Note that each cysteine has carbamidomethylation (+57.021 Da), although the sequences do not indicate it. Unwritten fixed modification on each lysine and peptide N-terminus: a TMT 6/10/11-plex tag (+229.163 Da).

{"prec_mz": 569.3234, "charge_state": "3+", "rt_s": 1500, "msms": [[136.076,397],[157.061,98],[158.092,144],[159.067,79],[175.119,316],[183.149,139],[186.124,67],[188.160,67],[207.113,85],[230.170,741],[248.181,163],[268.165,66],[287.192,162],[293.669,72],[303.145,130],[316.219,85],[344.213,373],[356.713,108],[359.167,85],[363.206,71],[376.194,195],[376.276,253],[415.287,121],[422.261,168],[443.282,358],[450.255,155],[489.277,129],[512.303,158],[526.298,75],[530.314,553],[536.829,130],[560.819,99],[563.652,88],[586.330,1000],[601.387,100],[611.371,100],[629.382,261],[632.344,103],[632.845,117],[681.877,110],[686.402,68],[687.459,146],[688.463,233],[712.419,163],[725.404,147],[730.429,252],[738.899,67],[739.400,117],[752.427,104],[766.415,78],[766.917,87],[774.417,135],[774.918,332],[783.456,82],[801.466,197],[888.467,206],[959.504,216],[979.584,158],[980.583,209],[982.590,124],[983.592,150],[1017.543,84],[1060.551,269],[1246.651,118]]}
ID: NVSVTAYRPLGGSR, near certain
Chemical formula: C71[13C]4H125N22[15N]O22
Calculated monoisotopic mass: 1704.9474 Da
Precursor error: +0.6 ppm
Matched intensity: 65%
Cleavages seen: 10 of 13
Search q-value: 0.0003
Observed mass: 1704.948 Da
Assignments: 175.119 -> y1; 376.194 -> y4; 489.277 -> y5; 586.330 -> y6; 293.669 -> y6++; 632.344 -> y12++; 681.877 -> y13++; 344.213 -> b1; 443.282 -> b2; 530.314 -> b3; 629.382 -> b4; 730.429 -> b5; 801.466 -> b6; 560.819 -> b8++; 158.092 -> y1-NH3; 359.167 -> y4-NH3; 725.404 -> y7-NH3; 363.206 -> y7-NH3++; 888.467 -> y8-NH3; 959.504 -> y9-NH3; 1060.551 -> y10-NH3; 1246.651 -> y12-NH3; 512.303 -> b3-H2O; 611.371 -> b4-H2O; 712.419 -> b5-H2O; 783.456 -> b6-H2O; 316.219 -> a1; 415.287 -> a2; 601.387 -> a4; 563.652 -> precursor-NH3+++; 268.165 -> internal PLG; 136.076 -> imm. Y; 230.170 -> cleaved tag; 632.845 -> y12++ isotope

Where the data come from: Species sampled: Rattus norvegicus. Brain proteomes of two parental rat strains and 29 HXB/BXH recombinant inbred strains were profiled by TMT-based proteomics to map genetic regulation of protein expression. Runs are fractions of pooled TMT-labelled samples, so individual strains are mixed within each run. Conditions of this sample: material: whole brain. Proteins were digested with trypsin. Data were collected with HCD fragmentation on Orbitrap Fusion.